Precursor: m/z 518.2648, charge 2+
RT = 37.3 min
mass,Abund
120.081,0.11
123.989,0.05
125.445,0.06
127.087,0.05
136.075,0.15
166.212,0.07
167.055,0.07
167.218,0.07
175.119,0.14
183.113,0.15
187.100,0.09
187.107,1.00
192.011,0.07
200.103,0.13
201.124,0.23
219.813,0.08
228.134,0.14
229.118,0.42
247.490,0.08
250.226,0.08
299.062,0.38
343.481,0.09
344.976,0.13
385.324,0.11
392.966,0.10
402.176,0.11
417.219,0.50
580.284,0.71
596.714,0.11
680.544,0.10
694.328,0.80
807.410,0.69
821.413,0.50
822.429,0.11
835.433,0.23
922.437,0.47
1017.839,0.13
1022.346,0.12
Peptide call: IDLNYGNAR
Est. probability: 99%
Modifications: none
Precursor error: +0.5 ppm
Explained intensity: 49%
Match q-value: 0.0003
Taxon: Candidatus Thiodictyon
Measured neutral mass: 1034.515 Da
Assigned peaks: 136.075 = imm(Y); 175.119 = y1; 201.124 = a2; 228.134 = internal LN; 229.118 = b2; 417.219 = y4; 580.284 = y5; 694.328 = y6; 807.410 = y7; 922.437 = y8

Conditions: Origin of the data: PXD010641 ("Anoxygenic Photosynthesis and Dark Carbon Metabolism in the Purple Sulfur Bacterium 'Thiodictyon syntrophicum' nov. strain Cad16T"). Sample organism: Candidatus Thiodictyon syntrophicum str. Cad16. Experimental condition: strain: Cad16T; genome: GCA_002813775.1; material: cells from in situ dialysis bag culture; medium: autotrophic Pfennig's medium II; setting: Lake Cadagno chemocline, in situ. enzyme=trypsin. Instrument: Q Exactive; fragmentation: HCD.